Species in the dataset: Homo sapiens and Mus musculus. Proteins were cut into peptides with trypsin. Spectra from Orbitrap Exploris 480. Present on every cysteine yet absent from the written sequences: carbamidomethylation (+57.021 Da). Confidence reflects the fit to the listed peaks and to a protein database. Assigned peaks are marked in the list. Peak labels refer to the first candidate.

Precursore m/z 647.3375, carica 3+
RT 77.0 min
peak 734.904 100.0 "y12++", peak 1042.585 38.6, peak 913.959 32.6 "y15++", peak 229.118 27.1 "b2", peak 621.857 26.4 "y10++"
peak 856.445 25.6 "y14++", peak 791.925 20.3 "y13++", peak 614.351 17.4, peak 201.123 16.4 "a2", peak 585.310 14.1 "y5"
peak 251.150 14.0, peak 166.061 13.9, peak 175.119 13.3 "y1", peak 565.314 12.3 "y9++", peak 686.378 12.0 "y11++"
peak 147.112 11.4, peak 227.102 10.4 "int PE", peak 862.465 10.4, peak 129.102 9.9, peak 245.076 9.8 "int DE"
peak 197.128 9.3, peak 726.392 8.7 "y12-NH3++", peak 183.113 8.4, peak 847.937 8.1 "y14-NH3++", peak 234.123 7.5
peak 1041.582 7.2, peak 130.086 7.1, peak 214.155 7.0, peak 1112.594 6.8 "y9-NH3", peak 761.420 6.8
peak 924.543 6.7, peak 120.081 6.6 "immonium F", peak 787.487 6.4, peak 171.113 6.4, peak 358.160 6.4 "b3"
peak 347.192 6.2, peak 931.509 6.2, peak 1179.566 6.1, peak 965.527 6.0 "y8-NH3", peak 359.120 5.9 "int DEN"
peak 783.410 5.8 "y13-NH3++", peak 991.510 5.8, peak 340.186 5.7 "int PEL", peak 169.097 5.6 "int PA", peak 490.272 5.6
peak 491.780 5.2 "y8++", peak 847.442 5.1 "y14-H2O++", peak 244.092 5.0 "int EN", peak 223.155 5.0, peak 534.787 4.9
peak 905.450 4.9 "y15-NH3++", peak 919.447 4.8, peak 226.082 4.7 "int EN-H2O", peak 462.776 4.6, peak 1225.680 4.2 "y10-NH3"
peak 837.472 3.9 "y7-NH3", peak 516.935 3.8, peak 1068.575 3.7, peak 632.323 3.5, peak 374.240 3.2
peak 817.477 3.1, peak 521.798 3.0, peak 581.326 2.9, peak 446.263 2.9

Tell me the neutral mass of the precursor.
The m/z less the proton mass (1.00728), all multiplied by 3, is 1938.991 Da.

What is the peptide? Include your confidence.
IDENPELFQLRPAQNR (0.99)

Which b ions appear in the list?
b2 and b3.

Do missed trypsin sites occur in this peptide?
No missed sites.